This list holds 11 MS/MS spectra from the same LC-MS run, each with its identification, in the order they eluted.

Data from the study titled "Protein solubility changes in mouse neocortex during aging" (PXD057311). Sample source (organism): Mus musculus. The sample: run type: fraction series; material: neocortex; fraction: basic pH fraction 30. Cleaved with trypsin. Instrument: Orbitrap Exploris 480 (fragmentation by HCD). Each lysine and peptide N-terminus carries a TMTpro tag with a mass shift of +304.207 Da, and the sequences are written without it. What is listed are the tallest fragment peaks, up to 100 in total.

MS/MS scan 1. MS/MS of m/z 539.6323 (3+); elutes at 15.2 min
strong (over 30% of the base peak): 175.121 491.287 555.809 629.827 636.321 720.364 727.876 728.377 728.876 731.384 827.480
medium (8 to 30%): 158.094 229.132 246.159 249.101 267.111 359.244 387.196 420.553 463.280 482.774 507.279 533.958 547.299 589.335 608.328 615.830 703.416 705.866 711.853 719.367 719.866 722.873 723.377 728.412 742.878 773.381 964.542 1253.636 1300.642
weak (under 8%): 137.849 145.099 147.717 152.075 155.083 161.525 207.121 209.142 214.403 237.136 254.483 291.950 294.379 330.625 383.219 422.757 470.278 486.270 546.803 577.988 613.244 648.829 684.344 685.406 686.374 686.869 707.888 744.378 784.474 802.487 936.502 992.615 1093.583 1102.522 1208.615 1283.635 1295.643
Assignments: 175.121 y1 | 555.809 y9++ | 491.287 y8++ | 827.480 y7-NH3 | 636.321 b3 | 629.827 b8++ | 589.335 y5 | 507.279 b2 | 728.412 y6-NH3 | 359.244 y3 | 964.542 y8-NH3 | 482.774 y8-NH3++ | 387.196 b4++ | 267.111 internal EH | 158.094 y1-NH3 | 249.101 internal EH-H2O | 229.132 y2-NH3 | 773.381 b4 | 246.159 y2 | 547.299 y9-NH3++ | 533.958 parent-NH3+++ | 608.328 a3 | 686.869 b9++ isotope | 686.374 b9++ | 1093.583 y9-NH3 | 1208.615 y10-NH3 | 422.757 y7++ | 486.270 internal VRTE | 237.136 internal HV | 546.803 y9-H2O++ | 209.142 internal HV-CO | 470.278 y4-H2O
Matches: {"SDEHVRTELAR": "99%"}
Bond coverage: 7 of 10
Organism: Mus musculus

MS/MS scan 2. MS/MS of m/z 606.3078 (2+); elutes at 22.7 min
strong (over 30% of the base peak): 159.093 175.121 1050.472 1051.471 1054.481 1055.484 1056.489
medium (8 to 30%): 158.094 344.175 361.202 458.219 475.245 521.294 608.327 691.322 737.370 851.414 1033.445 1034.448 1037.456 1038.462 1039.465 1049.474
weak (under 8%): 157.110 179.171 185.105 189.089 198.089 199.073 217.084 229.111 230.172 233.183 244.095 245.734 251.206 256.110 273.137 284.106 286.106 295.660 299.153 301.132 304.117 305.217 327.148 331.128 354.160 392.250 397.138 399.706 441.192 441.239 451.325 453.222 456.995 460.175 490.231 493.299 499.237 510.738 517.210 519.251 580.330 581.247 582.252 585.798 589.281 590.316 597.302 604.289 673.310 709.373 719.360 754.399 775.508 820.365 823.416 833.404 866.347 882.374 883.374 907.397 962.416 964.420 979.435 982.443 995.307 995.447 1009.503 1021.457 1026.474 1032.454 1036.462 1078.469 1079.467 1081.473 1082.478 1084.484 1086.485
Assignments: 175.121 y1 | 159.093 immonium W | 475.245 y3 | 691.322 y5 | 851.414 b5 | 737.370 b4 | 344.175 y2-NH3 | 458.219 y3-NH3 | 158.094 y1-NH3 | 521.294 b2 | 608.327 b3 | 361.202 y2 | 392.250 b1 | 823.416 a5 | 709.373 a4 | 604.289 y4 | 820.365 y6 | 305.217 intact tag | 597.302 parent-H2O++ | 719.360 b4-H2O | 331.128 internal SEN | 580.330 a3 | 493.299 a2 | 590.316 b3-H2O | 157.110 y1-H2O | 833.404 b5-H2O | 517.210 internal SENW | 460.175 internal ESEN | 673.310 y5-H2O
Matches: {"SESENWR": "99%"}
Bond coverage: 6 of 6
Organism: Mus musculus

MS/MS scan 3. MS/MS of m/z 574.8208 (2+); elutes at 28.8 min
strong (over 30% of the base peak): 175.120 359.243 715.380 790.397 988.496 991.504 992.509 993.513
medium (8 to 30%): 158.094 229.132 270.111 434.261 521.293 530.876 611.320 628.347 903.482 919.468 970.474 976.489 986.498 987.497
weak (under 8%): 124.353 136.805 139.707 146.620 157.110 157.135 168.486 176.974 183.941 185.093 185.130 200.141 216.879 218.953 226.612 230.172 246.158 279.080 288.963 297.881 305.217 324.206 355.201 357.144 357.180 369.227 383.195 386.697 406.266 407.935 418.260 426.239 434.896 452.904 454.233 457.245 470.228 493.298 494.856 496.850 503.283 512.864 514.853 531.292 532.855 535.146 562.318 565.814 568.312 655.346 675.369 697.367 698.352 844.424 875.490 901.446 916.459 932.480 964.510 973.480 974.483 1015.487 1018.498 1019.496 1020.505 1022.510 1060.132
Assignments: 359.243 y3 | 175.120 y1 | 790.397 b5 | 715.380 y7 | 270.111 internal PGD | 628.347 y6 | 434.261 b1 | 521.293 b2 | 158.094 y1-NH3 | 611.320 y6-NH3 | 229.132 y2-NH3 | 903.482 b6 | 698.352 y7-NH3 | 357.144 internal SPGD | 454.233 internal PGDLA | 305.217 intact tag | 383.195 internal PGDL | 406.266 a1 | 246.158 y2 | 697.367 y7-H2O | 493.298 a2 | 565.814 parent-H2O++ | 457.245 y4-NH3 | 675.369 b4 | 185.130 internal LA | 531.292 y5 | 503.283 b2-H2O | 157.110 y1-H2O | 875.490 a6 | 157.135 internal LA-CO | 185.093 internal SP | 357.180 internal GDLA
Matches: {"ESPGDLAR": "99%"}
Bond coverage: 7 of 7
Organism: Mus musculus

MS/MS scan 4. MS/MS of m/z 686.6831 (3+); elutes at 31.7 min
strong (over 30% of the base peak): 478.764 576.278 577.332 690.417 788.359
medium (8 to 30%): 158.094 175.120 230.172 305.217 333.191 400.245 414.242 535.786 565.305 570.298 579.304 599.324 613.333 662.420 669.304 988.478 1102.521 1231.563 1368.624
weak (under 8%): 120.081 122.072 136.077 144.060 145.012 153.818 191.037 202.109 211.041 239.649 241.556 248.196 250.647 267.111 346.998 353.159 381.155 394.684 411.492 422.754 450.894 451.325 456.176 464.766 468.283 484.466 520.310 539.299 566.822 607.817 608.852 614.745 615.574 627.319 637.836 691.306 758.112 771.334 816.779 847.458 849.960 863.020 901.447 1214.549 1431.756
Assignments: 788.359 y7 | 690.417 b4 | 576.278 y5 | 577.332 b3 | 478.764 b6++ | 414.242 b5++ | 662.420 a4 | 1102.521 y10 | 175.120 y1 | 1231.563 y11 | 535.786 b7++ | 570.298 b8-H2O++ | 988.478 y9 | 305.217 intact tag | 579.304 b8++ | 1368.624 y12 | 333.191 y3 | 158.094 y1-NH3 | 267.111 internal HE | 901.447 y8 | 381.155 internal HEN | 520.310 b2 | 394.684 y7++ | 771.334 y7-NH3 | 691.306 y6 | 1214.549 y11-NH3 | 456.176 internal PDNE
Matches: {"SQGLHENSIPDNETGR": "99%"}
Bond coverage: 12 of 15

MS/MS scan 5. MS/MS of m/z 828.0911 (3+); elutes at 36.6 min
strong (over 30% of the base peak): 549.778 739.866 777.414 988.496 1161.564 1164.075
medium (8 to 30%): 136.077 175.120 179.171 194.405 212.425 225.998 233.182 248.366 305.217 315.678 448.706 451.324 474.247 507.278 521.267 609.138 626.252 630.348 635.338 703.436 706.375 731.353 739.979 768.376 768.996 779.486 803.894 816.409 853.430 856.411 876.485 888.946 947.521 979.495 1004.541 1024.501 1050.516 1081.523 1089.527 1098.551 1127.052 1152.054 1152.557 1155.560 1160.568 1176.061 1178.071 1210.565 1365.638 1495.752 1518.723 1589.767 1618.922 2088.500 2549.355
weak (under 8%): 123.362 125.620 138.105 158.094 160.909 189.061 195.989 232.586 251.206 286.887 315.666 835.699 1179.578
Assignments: 988.496 y24++ | 549.778 y13++ | 777.414 b6 | 739.866 y17++ | 315.678 y7++ | 706.375 b5 | 175.120 y1 | 630.348 y7 | 1098.551 y13 | 876.485 b7 | 853.430 y20++ | 768.376 y18++ | 803.894 y19++ | 1004.541 b9 | 474.247 y6 | 1589.767 y19-NH3 | 507.278 b2 | 521.267 y12++ | 947.521 b8 | 888.946 y21++ | 635.338 b4 | 1081.523 y13-NH3 | 1024.501 y12-NH3 | 816.409 y9 | 1518.723 y18-NH3 | 305.217 intact tag | 731.353 y17-NH3++ | 1210.565 y14-NH3 | 979.495 y24-H2O++ | 856.411 y10-NH3 | 158.094 y1-NH3
Matches: {"SDGAAAVAGPGPEGPAGADRGGAGGR": "99%"}
Bond coverage: 13 of 25
Organism: Mus musculus

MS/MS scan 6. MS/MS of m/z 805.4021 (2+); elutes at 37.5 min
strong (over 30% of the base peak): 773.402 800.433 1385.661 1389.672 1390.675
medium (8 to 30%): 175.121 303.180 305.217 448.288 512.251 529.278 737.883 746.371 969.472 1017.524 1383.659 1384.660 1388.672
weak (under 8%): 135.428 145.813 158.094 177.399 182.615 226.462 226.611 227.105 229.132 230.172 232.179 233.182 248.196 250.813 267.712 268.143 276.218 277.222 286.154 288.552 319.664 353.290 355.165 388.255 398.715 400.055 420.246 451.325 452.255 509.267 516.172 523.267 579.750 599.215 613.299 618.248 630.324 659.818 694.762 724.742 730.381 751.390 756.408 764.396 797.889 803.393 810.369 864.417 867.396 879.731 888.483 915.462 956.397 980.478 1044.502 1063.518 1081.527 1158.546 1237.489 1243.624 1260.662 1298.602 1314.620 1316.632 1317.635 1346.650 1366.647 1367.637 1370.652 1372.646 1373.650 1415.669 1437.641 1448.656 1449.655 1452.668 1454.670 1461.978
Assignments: 773.402 parent-CH4SO++ | 800.433 y7 | 175.121 y1 | 303.180 y2 | 529.278 y4 | 746.371 b4-CH4SO | 512.251 y4-NH3 | 305.217 intact tag | 1017.524 b7-CH4SO | 915.462 y8 | 1158.546 y10 | 286.154 y2-NH3 | 810.369 b4 | 355.165 internal PEQ | 158.094 y1-NH3 | 1081.527 b7 | 630.324 y5 | 803.393 b5-CH4SO | 613.299 y5-NH3 | 1044.502 y9 | 452.255 b1 | 980.478 b6 | 1243.624 b9-CH4SO | 867.396 b5 | 1063.518 b7-H2O
Matches: {"M[+15.9949]NEDGLTPEQR": "99%"}
Bond coverage: 9 of 10
Organism: Mus musculus

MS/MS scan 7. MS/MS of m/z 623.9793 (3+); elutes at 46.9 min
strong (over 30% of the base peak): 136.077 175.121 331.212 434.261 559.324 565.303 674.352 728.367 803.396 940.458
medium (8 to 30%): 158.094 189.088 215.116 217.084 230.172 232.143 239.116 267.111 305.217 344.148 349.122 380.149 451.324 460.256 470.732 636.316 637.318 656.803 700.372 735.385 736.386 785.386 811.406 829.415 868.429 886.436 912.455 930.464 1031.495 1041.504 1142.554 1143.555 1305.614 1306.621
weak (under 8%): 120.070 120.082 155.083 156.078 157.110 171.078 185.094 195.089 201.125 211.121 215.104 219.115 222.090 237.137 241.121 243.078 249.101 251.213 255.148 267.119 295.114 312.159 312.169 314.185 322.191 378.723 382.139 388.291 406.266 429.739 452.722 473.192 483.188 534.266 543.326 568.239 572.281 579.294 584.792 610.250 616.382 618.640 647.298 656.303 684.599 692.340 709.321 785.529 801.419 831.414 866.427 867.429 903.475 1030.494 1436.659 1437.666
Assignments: 136.077 immonium Y | 803.396 y7 | 565.303 b2 | 559.324 y5 | 175.121 y1 | 674.352 y6 | 728.367 b3 | 940.458 y8 | 434.261 b1 | 331.212 y3 | 470.732 y8++ | 239.116 internal TH | 829.415 b4 | 930.464 b5 | 1041.504 y9 | 460.256 y4 | 811.406 b4-H2O | 785.386 y7-H2O | 305.217 intact tag | 158.094 y1-NH3 | 215.116 y2-NH3 | 232.143 y2 | 912.455 b5-H2O | 700.372 a3 | 1306.621 y11 isotope | 267.111 internal HE | 1142.554 y10 | 344.148 internal EDV | 1305.614 y11 | 1437.666 y12 isotope | 382.139 internal HED | 211.121 internal TH-CO | 534.266 b6++ | 406.266 a1 | 1436.659 y12 | 267.119 internal MY-CO | 656.303 b8++ | 473.192 internal EDVE | 215.104 internal DV | 801.419 a4 | 483.188 internal THED | 295.114 internal MY | 314.185 y3-NH3 | 249.101 internal HE-H2O | 647.298 b8-H2O++ | 157.110 y1-H2O
Matches: {"EMYTTHEDVEVGR": "99%"}
Bond coverage: 12 of 12

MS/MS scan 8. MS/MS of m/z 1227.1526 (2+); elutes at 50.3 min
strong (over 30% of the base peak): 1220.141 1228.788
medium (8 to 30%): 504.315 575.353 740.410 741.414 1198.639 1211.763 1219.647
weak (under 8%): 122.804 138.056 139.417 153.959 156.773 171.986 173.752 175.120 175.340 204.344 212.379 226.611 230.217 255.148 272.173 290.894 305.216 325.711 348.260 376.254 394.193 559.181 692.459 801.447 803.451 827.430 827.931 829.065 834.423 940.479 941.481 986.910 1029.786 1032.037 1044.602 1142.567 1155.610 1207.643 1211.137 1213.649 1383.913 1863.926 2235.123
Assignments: 504.315 b2 | 575.353 b3 | 740.410 y8 | 175.120 y1 | 305.216 intact tag | 801.447 b5 | 272.173 y2 | 376.254 b1 | 348.260 a1 | 255.148 y2-NH3
Matches: {"AQAPELQQEEERPGAVGSPR": "90%"}
Bond coverage: 7 of 19
Organism: Mus musculus

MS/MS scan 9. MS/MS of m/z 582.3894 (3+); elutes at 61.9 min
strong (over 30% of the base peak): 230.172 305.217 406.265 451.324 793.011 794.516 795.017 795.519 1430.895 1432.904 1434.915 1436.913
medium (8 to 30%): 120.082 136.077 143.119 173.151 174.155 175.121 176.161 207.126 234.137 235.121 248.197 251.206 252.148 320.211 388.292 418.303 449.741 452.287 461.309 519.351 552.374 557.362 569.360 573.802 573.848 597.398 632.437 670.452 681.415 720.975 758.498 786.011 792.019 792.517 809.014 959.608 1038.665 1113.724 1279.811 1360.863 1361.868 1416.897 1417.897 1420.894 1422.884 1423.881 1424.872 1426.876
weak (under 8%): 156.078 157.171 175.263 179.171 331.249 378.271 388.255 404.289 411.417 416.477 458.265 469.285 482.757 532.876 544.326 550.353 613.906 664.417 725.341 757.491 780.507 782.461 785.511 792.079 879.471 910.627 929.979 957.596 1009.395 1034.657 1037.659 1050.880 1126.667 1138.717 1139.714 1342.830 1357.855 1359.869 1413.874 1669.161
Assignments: 305.217 intact tag | 451.324 y1 | 406.265 b1 | 519.351 b2 | 632.437 b3 | 552.374 y2 | 681.415 y3 | 597.398 b5++ | 557.362 y4++ | 670.452 y6++ | 1113.724 y4 | 613.906 y5++ | 378.271 a1 | 532.876 b4++
Matches: {"TLLKETK": "90%"}
Bond coverage: 6 of 6
Organism: Mus musculus

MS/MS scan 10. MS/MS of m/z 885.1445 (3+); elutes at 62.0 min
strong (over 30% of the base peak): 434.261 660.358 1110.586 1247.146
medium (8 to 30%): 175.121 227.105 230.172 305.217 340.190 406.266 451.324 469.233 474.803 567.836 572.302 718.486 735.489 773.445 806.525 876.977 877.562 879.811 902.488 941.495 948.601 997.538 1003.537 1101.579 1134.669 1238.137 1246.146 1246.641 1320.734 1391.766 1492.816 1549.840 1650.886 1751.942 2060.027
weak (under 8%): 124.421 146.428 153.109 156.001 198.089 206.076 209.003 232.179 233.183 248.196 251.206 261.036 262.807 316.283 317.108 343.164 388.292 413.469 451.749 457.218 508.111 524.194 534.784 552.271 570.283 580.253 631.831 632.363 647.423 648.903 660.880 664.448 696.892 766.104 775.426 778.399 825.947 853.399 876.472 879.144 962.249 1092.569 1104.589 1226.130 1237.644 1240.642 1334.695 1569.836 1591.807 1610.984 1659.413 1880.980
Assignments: 434.261 b1 | 1110.586 y20++ | 660.358 b3 | 1134.669 y9 | 902.488 b5 | 1320.734 y11 | 406.266 a1 | 773.445 b4 | 340.190 internal PEL | 948.601 y7 | 227.105 internal PE | 877.562 y6 | 1549.840 y14 | 175.121 y1 | 305.217 intact tag | 806.525 y5 | 1492.816 y13 | 1391.766 y12 | 997.538 y18++ | 474.803 y7++ | 876.977 y16++ isotope | 567.836 y9++ | 1751.942 y16 | 1101.579 y20-H2O++ | 1650.886 y15 | 469.233 internal PELE | 1003.537 b6 | 735.489 y4 | 664.448 y3 | 876.472 y16++ | 775.426 y14++ | 879.144 parent-H2O+++ | 632.363 y10++ | 1104.589 b7 | 1880.980 y17 | 647.423 y3-NH3 | 570.283 internal PELET | 825.947 y15++ | 343.164 internal EAAA
Matches: {"EPELETTGTAGEGEAAAAGKR": "99%"}
Bond coverage: 17 of 20
Organism: Mus musculus

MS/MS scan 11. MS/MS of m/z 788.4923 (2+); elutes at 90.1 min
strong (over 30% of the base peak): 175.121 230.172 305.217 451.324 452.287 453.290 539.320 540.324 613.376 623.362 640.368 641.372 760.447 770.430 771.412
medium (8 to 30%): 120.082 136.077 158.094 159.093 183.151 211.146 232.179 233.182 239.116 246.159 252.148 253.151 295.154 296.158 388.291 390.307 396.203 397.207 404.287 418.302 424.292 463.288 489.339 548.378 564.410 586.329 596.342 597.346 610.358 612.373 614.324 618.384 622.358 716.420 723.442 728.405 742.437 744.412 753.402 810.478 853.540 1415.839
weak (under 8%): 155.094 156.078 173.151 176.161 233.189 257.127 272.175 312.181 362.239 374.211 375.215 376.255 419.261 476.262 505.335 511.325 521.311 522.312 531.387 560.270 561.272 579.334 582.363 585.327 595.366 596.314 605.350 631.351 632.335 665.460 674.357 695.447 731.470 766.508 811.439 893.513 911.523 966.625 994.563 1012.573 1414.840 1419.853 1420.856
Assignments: 305.217 intact tag | 451.324 y1 | 120.082 immonium F | 610.358 b3 | 723.442 b4 | 853.540 y5 | 810.478 b5 | 463.288 b2 | 564.410 y2 | 1012.573 b7 | 911.523 b6 | 362.239 b1 | 582.363 a3 | 665.460 y3 | 994.563 b7-H2O | 966.625 y6 | 893.513 b6-H2O | 766.508 y4 | 695.447 a4
Matches: {"GTFLSTTLK": "90%"}
Bond coverage: 8 of 8